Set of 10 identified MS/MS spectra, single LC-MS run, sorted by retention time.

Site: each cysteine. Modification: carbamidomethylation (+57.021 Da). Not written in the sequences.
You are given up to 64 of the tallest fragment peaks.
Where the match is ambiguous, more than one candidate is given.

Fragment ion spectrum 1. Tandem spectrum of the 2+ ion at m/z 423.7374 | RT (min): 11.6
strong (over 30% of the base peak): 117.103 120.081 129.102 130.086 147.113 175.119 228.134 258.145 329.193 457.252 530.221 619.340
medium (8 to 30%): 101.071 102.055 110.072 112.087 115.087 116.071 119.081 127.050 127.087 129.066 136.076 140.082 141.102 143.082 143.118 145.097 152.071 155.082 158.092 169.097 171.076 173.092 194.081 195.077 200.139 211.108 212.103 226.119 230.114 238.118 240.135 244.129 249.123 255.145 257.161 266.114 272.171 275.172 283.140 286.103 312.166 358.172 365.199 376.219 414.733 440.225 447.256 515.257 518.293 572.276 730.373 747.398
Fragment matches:
147.113	y1 +K
275.172	y2 +Q
376.219	y3 +T
447.256	y4 +A
518.293	y5 +A
619.340	y6 +T
747.398	y7 +Q
228.134	b2 +VQ
129.102	y1-H2O
130.086	y1-NH3
257.161	y2-H2O
258.145	y2-NH3
730.373	y7-NH3
365.199	y7-H2O++
211.108	b2-NH3
200.139	a2
414.733	precursor-H2O++
226.119	internal TAA-H2O
244.129	internal TAA
101.071	Imm-Q
Ranked matches:
- VQTAATQK: confident
Modified residues: none
Bonds covered: 7 of 7
Protein match: BMA-DID-2, isoform a (bma-did-2, A0A1I9GDM2)
Location: 81-88
Stretches of unproven order: none

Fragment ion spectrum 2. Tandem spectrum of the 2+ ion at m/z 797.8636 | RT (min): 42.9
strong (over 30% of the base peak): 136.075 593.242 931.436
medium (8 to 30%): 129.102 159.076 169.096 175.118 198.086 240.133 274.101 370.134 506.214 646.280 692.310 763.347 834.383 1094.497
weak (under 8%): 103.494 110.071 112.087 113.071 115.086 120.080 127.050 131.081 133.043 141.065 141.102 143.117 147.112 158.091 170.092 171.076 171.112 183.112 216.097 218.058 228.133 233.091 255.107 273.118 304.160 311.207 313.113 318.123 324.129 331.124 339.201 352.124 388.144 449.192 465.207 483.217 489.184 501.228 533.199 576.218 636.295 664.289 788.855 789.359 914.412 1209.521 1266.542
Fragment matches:
175.118	y1 +R
449.192	y4 +GGC
506.214	y5 +G
593.242	y6 +S
692.310	y7 +V
763.347	y8 +A
834.383	y9 +A
931.436	y10 +P
1094.497	y11 +Y
1209.521	y12 +D
1266.542	y13 +G
171.112	b2 +IG
228.133	b3 +G
501.228	b6 +TGD
664.289	b7 +Y
158.091	y1-NH3
318.123	y2-NH3
489.184	y5-NH3
576.218	y6-NH3
914.412	y10-NH3
483.217	b6-H2O
646.280	b7-H2O
143.117	a2
636.295	a7
788.855	precursor-H2O++
131.081	internal GT-CO
141.065	internal GT-H2O
141.102	internal PA-CO
159.076	internal GT
169.096	internal PA
198.086	internal GGT-H2O
216.097	internal GGT
218.058	internal GC
240.133	internal PAA
273.118	internal GGTG
274.101	internal TGD
331.124	internal GTGD
339.201	internal PAAV
112.087	Imm-R-NH3
133.043	Imm-C(cam)
136.075	Imm-Y
789.359	precursor-H2O++ isotope
Ranked matches:
- IGGTGDYPAAVSGGGCR: fairly confident
Modified residues: only the fixed ones
Bonds covered: 13 of 16
Protein match: Bm10721 (Bm10721, A0A1P6BHJ0)
Location: 411-427
Stretches of unproven order: I1-G2, G14-C16

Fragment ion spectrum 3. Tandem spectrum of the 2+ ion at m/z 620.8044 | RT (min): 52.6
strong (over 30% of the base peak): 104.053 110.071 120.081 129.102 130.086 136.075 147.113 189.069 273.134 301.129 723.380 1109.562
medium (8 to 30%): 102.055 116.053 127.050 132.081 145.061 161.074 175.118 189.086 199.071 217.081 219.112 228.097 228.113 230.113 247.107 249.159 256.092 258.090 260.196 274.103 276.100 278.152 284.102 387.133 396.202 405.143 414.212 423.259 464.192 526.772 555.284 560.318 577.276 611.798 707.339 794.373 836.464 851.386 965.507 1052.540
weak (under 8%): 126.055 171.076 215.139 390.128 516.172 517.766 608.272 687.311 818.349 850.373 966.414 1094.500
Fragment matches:
147.113	y1 +K
260.196	y2 +L
423.259	y3 +Y
560.318	y4 +H
723.380	y5 +Y
836.464	y6 +I
965.507	y7 +E
1052.540	y8 +S
526.772	y8++
1109.562	y9 +G
555.284	y9++
189.069	b2 +MG
276.100	b3 +S
405.143	b4 +E
818.349	b7 +IYH
1094.500	b9 +YL
129.102	y1-H2O
130.086	y1-NH3
517.766	y8-H2O++
258.090	b3-H2O
387.133	b4-H2O
161.074	a2
611.798	precursor-H2O++
127.050	internal GS-H2O
145.061	internal GS
189.086	internal SE-CO
199.071	internal SE-H2O
217.081	internal SE
256.092	internal GSE-H2O
273.134	internal YH-CO
274.103	internal GSE
301.129	internal YH
414.212	internal IYH
464.192	internal YHY
577.276	internal IYHY
102.055	Imm-E
104.053	Imm-M
110.071	Imm-H
136.075	Imm-Y
Ranked matches:
- MGSEIYHYLK: confident
Modified residues: none
Bonds covered: 9 of 9
Stretches of unproven order: none

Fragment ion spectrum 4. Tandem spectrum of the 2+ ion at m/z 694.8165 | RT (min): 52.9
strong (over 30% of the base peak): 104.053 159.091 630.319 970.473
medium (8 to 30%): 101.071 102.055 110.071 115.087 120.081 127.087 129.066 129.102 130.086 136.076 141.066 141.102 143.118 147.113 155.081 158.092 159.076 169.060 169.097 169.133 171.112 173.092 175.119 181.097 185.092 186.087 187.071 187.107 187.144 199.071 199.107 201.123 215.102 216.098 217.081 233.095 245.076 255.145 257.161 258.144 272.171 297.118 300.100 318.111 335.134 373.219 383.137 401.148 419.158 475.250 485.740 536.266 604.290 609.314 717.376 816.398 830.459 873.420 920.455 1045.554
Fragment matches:
175.119	y1 +R
272.171	y2 +P
373.219	y3 +T
630.319	y6 +GAE
816.398	y7 +W
873.420	y8 +G
970.473	y9 +P
485.740	y9++
536.266	y10++ +T
187.071	b2 +EG
318.111	b3 +M
419.158	b4 +T
158.092	y1-NH3
255.145	y2-NH3
169.060	b2-H2O
300.100	b3-H2O
401.148	b4-H2O
102.055	a1
159.076	a2
101.071	internal GA-CO
127.087	internal PG-CO
129.066	internal GA
155.081	internal PG
171.112	internal TP-CO
181.097	internal TP-H2O
199.107	internal TP
233.095	internal MT
104.053	Imm-M
159.091	Imm-W
Ranked matches:
- EGMTPGWGAETPR: confident
Modified residues: none
Bonds covered: 9 of 12
Stretches of unproven order: E1-G2, G8-E10

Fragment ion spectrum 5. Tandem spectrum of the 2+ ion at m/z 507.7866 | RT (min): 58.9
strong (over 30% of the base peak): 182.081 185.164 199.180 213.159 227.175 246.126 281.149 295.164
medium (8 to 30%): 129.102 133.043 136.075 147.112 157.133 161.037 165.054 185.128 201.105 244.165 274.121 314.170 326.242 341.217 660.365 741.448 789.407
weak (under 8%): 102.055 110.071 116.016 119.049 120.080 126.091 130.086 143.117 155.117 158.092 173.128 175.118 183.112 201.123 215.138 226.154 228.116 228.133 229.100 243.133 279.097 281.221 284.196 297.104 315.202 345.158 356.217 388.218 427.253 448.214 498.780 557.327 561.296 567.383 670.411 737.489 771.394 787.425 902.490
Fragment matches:
147.112	y1 +K
244.165	y2 +P
315.202	y3 +A
557.327	y5 +EL
670.411	y6 +L
741.448	y7 +A
274.121	b2 +CI
345.158	b3 +A
129.102	y1-H2O
130.086	y1-NH3
226.154	y2-H2O
133.043	a1
246.126	a2
498.780	precursor-H2O++
102.055	Imm-E
Ranked matches:
- CIALELAPK: confident
Modified residues: only the fixed ones
Bonds covered: 6 of 8
Protein match: Bm5221 (Bm5221, A0A0H5S023)
Location: 185-193
Stretches of unproven order: C1-I2, E5-L6
Probably co-isolated: LLEVLSGER, charge 2, m/z 508.29; its peaks: y1 175.118, b2 227.175, b3 356.217, y4 448.214, y5 561.296, y6 660.365, y7 789.407, y8 902.490

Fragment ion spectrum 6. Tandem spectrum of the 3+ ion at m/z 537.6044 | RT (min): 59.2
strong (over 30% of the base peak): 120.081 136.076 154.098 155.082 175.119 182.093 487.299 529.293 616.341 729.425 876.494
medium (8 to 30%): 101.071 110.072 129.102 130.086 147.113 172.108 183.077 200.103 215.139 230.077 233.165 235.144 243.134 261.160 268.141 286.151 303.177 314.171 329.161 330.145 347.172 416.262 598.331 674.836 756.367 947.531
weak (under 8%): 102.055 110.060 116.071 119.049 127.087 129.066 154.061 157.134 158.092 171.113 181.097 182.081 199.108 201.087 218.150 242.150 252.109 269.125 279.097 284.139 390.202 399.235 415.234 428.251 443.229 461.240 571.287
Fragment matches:
147.113	y1 +K
218.150	y2 +A
674.836	y11++
756.367	y12++ +Y
129.102	y1-H2O
130.086	y1-NH3
235.144	a2
101.071	Imm-Q
110.072	Imm-H
120.081	Imm-F
136.076	Imm-Y
Ranked matches:
- VYDNVNHFYQLAK: fairly confident
Modified residues: none
Bonds covered: 4 of 12
Protein match: Bm3968, isoform b (Bm3968, A0A158PZD5)
Location: 118-130
Stretches of unproven order: D3-L11

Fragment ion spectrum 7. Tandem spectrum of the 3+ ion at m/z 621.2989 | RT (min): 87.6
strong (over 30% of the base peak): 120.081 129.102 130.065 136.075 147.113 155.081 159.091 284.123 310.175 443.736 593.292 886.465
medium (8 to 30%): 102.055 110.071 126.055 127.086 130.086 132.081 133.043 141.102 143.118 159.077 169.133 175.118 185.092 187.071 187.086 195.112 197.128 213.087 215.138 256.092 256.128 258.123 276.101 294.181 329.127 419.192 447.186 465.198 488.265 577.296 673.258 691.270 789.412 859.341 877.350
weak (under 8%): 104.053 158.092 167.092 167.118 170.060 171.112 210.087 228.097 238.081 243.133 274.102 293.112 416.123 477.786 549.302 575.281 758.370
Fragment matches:
147.113	y1 +K
310.175	y2 +Y
593.292	y5 +PGE
789.412	y7 +PV
886.465	y8 +P
443.736	y8++
274.102	b3 +DGT
691.270	b7
877.350	b8 +W
129.102	y1-H2O
130.086	y1-NH3
575.281	y5-H2O
256.092	b3-H2O
416.123	b4-H2O
673.258	b7-H2O
859.341	b8-H2O
127.086	internal PG-CO
143.118	internal VA-CO
155.081	internal PG
159.077	internal GT
167.118	internal PP-CO
169.133	internal VP-CO
171.112	internal VA
187.071	internal GE
195.112	internal PP
197.128	internal VP
258.123	internal AW
284.123	internal PGE
293.112	internal EY
294.181	internal VPP
447.186	internal PGEY
577.296	internal PPVPGE
102.055	Imm-E
133.043	Imm-C(cam)
136.075	Imm-Y
159.091	Imm-W
Ranked matches:
- DGTCSVAWVPPVPGEYK: confident
Modified residues: only the fixed ones
Bonds covered: 8 of 16
Stretches of unproven order: D1-T3, C4-A7, P11-V12, P13-E15

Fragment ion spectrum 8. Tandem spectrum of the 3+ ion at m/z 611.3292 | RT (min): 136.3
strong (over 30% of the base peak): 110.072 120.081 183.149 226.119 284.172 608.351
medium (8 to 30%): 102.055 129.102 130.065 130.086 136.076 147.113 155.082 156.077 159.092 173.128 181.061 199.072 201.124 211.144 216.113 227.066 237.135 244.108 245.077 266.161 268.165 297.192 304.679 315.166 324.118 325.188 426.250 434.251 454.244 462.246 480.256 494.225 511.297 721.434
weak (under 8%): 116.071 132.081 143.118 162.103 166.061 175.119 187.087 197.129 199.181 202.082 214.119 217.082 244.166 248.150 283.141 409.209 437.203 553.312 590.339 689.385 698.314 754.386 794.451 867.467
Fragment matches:
147.113	y1 +K
284.172	y2 +H
511.297	y5 +GAV
608.351	y6 +P
304.679	y6++
721.434	y7 +I
689.385	y13++
794.451	y15++ +PI
245.077	b2 +ED
698.314	b6
129.102	y1-H2O
130.086	y1-NH3
266.161	y2-H2O
227.066	b2-H2O
324.118	b3-H2O
437.203	b4-H2O
494.225	b5-H2O
102.055	a1
217.082	a2
155.082	internal PG
173.128	internal SL-CO
183.149	internal PI-CO
201.124	internal SL
202.082	internal NS
211.144	internal PI
214.119	internal VN
216.113	internal GW-CO
226.119	internal PGA
237.135	internal VH
244.108	internal GW
268.165	internal PIG
315.166	internal NSL
325.188	internal PGAV
454.244	internal PIGW
462.246	internal PGAVH
553.312	internal PIGWV
110.072	Imm-H
159.092	Imm-W
Ranked matches:
- EDPIGWVNSLIPGAVHK: confident
Modified residues: none
Bonds covered: 8 of 16
Stretches of unproven order: E1-D2, P3-I4, G5-W6, V7-L10, G13-V15

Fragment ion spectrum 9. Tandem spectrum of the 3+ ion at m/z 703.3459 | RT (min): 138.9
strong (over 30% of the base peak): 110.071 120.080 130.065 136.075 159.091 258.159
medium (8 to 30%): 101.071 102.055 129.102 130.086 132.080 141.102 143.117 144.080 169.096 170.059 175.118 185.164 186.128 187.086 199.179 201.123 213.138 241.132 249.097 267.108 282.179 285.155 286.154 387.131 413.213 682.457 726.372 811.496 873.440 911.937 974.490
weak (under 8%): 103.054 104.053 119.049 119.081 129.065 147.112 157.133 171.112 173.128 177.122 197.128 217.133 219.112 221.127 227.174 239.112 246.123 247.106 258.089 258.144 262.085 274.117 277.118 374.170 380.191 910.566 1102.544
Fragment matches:
147.112	y1 +K
413.213	y3 +HE
726.372	y6 +AEI
873.440	y7 +F
974.490	y8 +T
1102.544	y9 +Q
911.937	y15++
286.154	b2 +WV
129.102	y1-H2O
130.086	y1-NH3
258.144	y2-H2O
258.159	a2
143.117	internal LG-CO
171.112	internal LG
219.112	internal FA
239.112	internal HE-CO
246.123	internal SW-CO
249.097	internal HE-H2O
267.108	internal HE
274.117	internal SW
285.155	internal LGN
380.191	internal EIH
101.071	Imm-Q
102.055	Imm-E
110.071	Imm-H
120.080	Imm-F
136.075	Imm-Y
159.091	Imm-W
Ranked matches:
- WVLGNYSWQTFAEIHEK: fairly confident
Modified residues: none
Bonds covered: 7 of 16
Stretches of unproven order: W1-V2, L3-W8, A12-I14, H15-E16

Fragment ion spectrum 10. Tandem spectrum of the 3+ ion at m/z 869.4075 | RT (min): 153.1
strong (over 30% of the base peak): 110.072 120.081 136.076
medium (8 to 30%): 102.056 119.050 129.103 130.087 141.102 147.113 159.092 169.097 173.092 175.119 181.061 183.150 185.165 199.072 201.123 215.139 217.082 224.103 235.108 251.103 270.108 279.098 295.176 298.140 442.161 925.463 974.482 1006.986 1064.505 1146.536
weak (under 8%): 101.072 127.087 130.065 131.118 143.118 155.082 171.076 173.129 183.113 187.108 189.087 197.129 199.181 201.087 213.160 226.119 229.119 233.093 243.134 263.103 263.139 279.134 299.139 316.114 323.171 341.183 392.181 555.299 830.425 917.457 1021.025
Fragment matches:
175.119	y1 +R
555.299	y5
830.425	y8 +GAF
917.457	y9 +S
974.482	y10 +G
925.463	y17++
1006.986	y18++ +Y
1064.505	y19++ +D
217.082	b2 +ES
199.072	b2-H2O
298.140	b3-H2O
102.056	a1
189.087	a2
169.097	internal SV-H2O
187.108	internal SV
201.123	internal DI-CO
215.139	internal LE-CO
229.119	internal DI
243.134	internal LE
251.103	internal YD-CO
263.139	internal VY
279.098	internal YD
392.181	internal YDI
442.161	internal YDY
110.072	Imm-H
120.081	Imm-F
136.076	Imm-Y
Ranked matches:
- ESVYDYYDILEEIGSGAFGSVHR: fairly confident
Modified residues: none
Bonds covered: 9 of 22
Protein match: non-specific serine/threonine protein kinase (bma-unc-22, A0A0K0JSP5)
Location: 5860-5882
Stretches of unproven order: E1-S2, V3-Y4, Y7-I13, G16-F18, G19-H22

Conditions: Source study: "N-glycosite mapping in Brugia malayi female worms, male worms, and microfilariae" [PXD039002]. Source organism: Brugia malayi. Worm lysis in SDS/DTT, FASP trypsin digestion, optional Fbs1-GYR N-glycopeptide enrichment, PNGase F deglycosylation in 18O water; nanoLC C18 (Aurora 25 cm) 180 min gradient, Q Exactive, top-10 stepped-energy HCD, technical triplicates. Sample conditions: material: microfilariae; time: microfilariae; treatment: PNGase F deglycosylation in 18O water; extract: total tryptic peptides (no enrichment). The enzyme used for digestion was trypsin. Instrument: Q Exactive, HCD.